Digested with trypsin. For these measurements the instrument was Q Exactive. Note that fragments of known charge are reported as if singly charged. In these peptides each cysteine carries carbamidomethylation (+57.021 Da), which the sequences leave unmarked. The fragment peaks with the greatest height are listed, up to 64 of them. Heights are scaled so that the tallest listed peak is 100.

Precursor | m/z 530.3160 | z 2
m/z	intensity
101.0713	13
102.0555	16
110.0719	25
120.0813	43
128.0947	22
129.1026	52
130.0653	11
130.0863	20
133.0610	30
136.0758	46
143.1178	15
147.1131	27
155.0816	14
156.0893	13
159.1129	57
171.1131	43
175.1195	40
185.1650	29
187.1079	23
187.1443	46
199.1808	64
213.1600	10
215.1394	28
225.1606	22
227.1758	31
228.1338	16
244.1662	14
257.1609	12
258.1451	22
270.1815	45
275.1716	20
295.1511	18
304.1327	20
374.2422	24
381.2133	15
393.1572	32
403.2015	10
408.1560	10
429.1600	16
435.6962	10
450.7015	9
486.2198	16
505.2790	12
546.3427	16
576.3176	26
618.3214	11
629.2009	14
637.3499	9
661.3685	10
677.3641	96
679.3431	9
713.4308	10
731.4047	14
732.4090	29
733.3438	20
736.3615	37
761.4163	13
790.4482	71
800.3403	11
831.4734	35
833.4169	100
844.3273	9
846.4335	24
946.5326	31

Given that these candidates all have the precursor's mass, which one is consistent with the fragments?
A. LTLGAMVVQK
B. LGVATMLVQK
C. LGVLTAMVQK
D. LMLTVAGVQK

LGVLTAMVQK (C). Matched b and y ion counts: 6 for A, 7 for B, 10 for C and 4 for D.

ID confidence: firm
Annotation: imm Q at 101.07; y1-H2O at 129.10; y1-NH3 at 130.09; a2 at 143.12; y1 at 147.11; b2 at 171.11; y2-H2O at 257.16; y2-NH3 at 258.15; b3 at 270.18; y2 at 275.17; int. TAM at 304.13; y3 at 374.24; int. TAMV at 403.20; y4 at 505.28; y5 at 576.32; y6 at 677.36; y7 at 790.45; y9 at 946.53